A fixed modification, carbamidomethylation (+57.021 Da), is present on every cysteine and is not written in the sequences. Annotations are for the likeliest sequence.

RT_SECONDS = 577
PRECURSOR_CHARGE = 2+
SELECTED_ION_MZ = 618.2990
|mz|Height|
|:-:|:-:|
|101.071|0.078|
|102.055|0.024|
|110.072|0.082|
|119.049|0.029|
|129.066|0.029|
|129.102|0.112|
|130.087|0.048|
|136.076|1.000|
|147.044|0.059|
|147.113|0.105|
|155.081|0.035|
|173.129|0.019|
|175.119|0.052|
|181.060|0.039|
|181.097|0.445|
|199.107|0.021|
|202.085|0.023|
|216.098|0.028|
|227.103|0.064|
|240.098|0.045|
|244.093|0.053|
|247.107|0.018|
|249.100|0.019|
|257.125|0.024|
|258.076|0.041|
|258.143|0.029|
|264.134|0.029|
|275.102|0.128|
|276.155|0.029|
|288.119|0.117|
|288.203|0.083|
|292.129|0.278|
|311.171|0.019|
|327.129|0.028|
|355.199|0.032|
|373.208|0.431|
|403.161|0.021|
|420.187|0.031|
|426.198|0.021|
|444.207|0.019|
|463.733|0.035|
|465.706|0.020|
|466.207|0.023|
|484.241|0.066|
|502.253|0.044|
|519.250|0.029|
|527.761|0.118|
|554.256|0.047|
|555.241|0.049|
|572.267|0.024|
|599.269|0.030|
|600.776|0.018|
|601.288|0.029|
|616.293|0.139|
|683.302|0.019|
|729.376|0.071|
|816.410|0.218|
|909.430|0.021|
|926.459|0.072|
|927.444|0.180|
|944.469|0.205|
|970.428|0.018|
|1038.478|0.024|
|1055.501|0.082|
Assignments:
immonium Y: 136.076
y3: 373.208
b2: 292.129
y7: 816.410
y8: 944.469
y8-NH3: 927.444
y5: 616.293
b2-NH3: 275.102
y9-H2O^2: 527.761
y1-H2O: 129.102
y1: 147.113
y9-NH3: 1055.501
immonium Q: 101.071
y8-H2O: 926.459
y6: 729.376
y4-H2O: 484.241
internal EP: 227.103
internal NE: 244.093
y1-NH3: 130.087
y4: 502.253
y8-H2O^2: 463.733
y3-H2O: 355.199
b3: 420.187
y5-NH3: 599.269
y2-H2O: 258.143
y2: 276.155
a2: 264.134
internal QS: 216.098
internal QQ: 257.125
immonium E: 102.055
internal EP-CO: 199.107
b3-NH3: 403.161
internal SINE: 444.207
Top candidate: YQQSINEPEK
Confidence in the match: almost certain, 99%
Modifications: none
Elemental formula: C53H82N14O20
Error: +0.4 ppm
Explained intensity: 72%
Cleavages seen: 8 of 9
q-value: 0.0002
From protein: Acetyl-coenzyme A synthetase 2 (ACS2, P52910)
Location: 44-53
Taxon: Saccharomyces cerevisiae
Peptide ends: one end was not made by the enzyme
Order taken from the database: Y1-Q2

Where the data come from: The biological source of the sample is Saccharomyces cerevisiae. Sample details: material: affinity-purified protein complexes from cell lysate; medium: YPD rich medium; time: grown to OD600 1.0; extract: anti-FLAG or IgG bead affinity purification, on-bead trypsin digest. Peptides were produced with trypsin as the protease. Acquisition: HCD on Q Exactive HF.